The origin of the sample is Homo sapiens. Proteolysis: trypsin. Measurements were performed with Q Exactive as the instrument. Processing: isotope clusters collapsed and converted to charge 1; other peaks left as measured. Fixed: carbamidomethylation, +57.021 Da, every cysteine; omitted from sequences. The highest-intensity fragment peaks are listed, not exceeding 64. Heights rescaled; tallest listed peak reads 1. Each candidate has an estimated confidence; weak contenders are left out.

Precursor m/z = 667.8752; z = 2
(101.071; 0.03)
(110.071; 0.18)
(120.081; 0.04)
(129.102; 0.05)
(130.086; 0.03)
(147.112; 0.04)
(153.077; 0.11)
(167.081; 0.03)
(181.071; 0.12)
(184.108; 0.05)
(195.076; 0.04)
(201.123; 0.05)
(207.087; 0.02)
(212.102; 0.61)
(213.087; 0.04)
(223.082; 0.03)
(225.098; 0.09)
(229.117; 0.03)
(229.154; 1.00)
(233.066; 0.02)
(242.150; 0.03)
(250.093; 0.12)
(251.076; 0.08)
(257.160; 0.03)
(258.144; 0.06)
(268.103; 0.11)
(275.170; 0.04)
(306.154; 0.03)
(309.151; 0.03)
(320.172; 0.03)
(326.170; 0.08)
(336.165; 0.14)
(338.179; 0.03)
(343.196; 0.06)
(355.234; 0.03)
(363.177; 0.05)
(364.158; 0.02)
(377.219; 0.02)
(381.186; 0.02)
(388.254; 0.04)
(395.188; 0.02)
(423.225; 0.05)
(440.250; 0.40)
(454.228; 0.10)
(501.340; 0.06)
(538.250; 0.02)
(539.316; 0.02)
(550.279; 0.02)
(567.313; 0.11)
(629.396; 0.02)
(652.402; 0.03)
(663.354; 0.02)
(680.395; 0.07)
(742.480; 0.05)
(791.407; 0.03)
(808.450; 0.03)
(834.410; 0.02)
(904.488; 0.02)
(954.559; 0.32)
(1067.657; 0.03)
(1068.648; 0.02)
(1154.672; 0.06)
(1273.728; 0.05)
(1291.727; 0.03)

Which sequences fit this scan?
(carb)-HSLPDIQLLQK - 0.90

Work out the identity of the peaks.
y8 = 954.559, immonium H = 110.071, b1 = 181.071, b2-H2O = 250.093, internal-PDIQL = 567.313, b2 = 268.103, a1 = 153.077, internal-PDIQ = 454.228, internal-LPD = 326.170, internal-PDIQLL = 680.395, y10 = 1154.672, y4 = 501.340, y2-NH3 = 258.144, b3-H2O = 363.177, y6 = 742.480, y1-H2O = 129.102, y3 = 388.254, y1 = 147.112, y2 = 275.170, immonium Q = 101.071, y2-H2O = 257.160, y1-NH3 = 130.086, internal-IQL = 355.234, y5 = 629.396, b3 = 381.186, b7 = 834.410